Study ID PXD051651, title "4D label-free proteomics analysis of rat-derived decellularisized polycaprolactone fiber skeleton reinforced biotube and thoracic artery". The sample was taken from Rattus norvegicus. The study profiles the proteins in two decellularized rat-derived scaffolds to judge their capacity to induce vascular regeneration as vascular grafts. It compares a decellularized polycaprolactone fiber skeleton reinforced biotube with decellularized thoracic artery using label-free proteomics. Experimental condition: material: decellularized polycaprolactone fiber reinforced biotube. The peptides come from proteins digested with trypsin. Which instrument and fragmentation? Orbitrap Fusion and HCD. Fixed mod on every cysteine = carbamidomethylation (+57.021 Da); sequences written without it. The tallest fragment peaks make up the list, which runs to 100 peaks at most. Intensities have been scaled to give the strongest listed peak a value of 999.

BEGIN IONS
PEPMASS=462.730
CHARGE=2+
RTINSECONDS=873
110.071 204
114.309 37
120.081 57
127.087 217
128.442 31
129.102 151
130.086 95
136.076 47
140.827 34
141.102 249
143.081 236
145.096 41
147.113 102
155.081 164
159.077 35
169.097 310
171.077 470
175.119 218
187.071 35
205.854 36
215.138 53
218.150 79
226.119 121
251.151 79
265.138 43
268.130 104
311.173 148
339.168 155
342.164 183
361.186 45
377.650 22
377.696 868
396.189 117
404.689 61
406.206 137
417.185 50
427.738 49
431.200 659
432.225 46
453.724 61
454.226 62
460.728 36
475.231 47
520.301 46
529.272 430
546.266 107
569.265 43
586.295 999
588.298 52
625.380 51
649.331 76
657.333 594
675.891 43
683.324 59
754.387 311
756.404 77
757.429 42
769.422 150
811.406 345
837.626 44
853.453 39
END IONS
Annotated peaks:
175.12 y1 +R
361.19 y3 +GE
432.23 y4 +A
529.27 y5 +P
265.14 y5^2
586.30 y6 +G
155.08 b2 +PG
339.17 b4 +PS
396.19 b5 +G
569.27 y6-NH3
475.23 b6-H2O
546.27 b7-H2O
127.09 a2
311.17 a4
453.72 parent-H2O^2
226.12 int GPA
454.23 parent-H2O^2+i
Sequence: PGPSGPAGER (99%)
Modified residues: none | Chemical formula: C38H61N13O14 | Calculated monoisotopic mass: 923.4461 Da | Cleavages seen: 6 of 9 | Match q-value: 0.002 | Protein: Collagen alpha-1(II) chain (Col2a1, P05539) | Protein positions: 576-585 | Organism: Rattus norvegicus | Measured neutral mass: 923.445 Da | Peptide ends: one end was not made by the enzyme | Residues whose order the peaks leave open: P1-G2, P3-S4, G8-E9